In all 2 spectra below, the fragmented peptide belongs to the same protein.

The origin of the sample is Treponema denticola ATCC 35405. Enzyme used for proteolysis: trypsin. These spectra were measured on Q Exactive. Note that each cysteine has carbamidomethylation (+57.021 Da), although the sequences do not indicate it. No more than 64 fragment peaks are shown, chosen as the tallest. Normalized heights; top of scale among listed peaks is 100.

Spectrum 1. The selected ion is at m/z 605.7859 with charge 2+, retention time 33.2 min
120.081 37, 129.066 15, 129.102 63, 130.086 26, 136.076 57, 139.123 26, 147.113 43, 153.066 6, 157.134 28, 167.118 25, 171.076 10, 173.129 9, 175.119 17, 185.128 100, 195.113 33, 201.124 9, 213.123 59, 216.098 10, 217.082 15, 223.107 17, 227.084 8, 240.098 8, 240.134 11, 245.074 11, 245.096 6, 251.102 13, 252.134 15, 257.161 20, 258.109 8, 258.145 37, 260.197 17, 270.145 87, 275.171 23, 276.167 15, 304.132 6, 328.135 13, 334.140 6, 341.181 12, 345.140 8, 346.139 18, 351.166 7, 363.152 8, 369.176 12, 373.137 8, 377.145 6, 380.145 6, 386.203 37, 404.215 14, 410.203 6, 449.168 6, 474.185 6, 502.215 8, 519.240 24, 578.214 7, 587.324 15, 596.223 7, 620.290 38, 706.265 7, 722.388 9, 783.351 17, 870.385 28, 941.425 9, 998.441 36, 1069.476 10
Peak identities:
| m/z | ion |
|---|---|
| 185.128 | a2 |
| 270.145 | b3 |
| 129.102 | y1-H2O |
| 213.123 | b2 |
| 136.076 | immonium Y |
| 147.113 | y1 |
| 620.290 | y5 |
| 258.145 | y2-NH3 |
| 386.203 | y3-H2O |
| 998.441 | y9 |
| 195.113 | b2-H2O |
| 870.385 | y7 |
| 130.086 | y1-NH3 |
| 519.240 | y4 |
| 275.171 | y2 |
| 257.161 | y2-H2O |
| 783.351 | y6 |
| 223.107 | internal-SY-CO |
| 129.066 | internal-AG |
| 252.134 | b3-H2O |
| 217.082 | internal-TD |
| 404.215 | y3 |
| 251.102 | internal-SY |
| 341.181 | b4 |
| 1069.476 | y10 |
| 216.098 | internal-GAS |
| 941.425 | y8 |
| 373.137 | internal-DEQ |
| 258.109 | internal-EQ |
| 502.215 | y4-NH3 |
| 240.098 | internal-EQ-H2O |
| 474.185 | internal-TDEQ |
| 410.203 | b5-H2O |
| 380.145 | internal-YTD |
Best match: [Acetyl]-VAGASYTDEQK (confidence 90%)

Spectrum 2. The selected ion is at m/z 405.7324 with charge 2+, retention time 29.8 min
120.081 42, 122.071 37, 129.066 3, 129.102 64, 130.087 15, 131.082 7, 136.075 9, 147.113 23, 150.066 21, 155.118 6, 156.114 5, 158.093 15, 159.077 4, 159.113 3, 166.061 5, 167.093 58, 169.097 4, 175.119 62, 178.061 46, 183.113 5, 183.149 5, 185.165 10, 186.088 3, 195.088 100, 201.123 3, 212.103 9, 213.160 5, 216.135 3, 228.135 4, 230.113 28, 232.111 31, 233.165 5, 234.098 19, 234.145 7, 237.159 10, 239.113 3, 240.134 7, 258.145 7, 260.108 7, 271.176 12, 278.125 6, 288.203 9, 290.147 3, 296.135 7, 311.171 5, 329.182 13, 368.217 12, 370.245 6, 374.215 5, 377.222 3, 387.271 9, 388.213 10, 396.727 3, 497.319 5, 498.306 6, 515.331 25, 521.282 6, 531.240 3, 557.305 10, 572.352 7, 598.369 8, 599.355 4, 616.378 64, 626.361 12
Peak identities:
| m/z | ion |
|---|---|
| 195.088 | b2 |
| 616.378 | y5 |
| 175.119 | y1 |
| 167.093 | a2 |
| 230.113 | internal-TQ |
| 515.331 | y4 |
| 158.093 | y1-NH3 |
| 329.182 | internal-TQV |
| 271.176 | y2-NH3 |
| 368.217 | y6-H2O++ |
| 185.165 | internal-VL-CO |
| 212.103 | internal-TQ-H2O |
| 288.203 | y2 |
| 387.271 | y3 |
| 598.369 | y5-H2O |
| 296.135 | b3 |
| 370.245 | y3-NH3 |
| 498.306 | y4-NH3 |
| 278.125 | b3-H2O |
| 497.319 | y4-H2O |
| 311.171 | internal-TQV-H2O |
| 213.160 | internal-VL |
| 228.135 | internal-QV |
| 599.355 | y5-NH3 |
| 377.222 | y6++ |
| 396.727 | precursor-H2O++ |
| 239.113 | internal-HT |
Best match: GHTQVLR (confidence 99%)

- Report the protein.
  Flagellar filament outer layer protein (flaA, Q73M00).

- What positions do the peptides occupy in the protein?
  VAGASYTDEQK (57-67), GHTQVLR (319-325).

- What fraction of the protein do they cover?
  18 out of 349 residues (5%).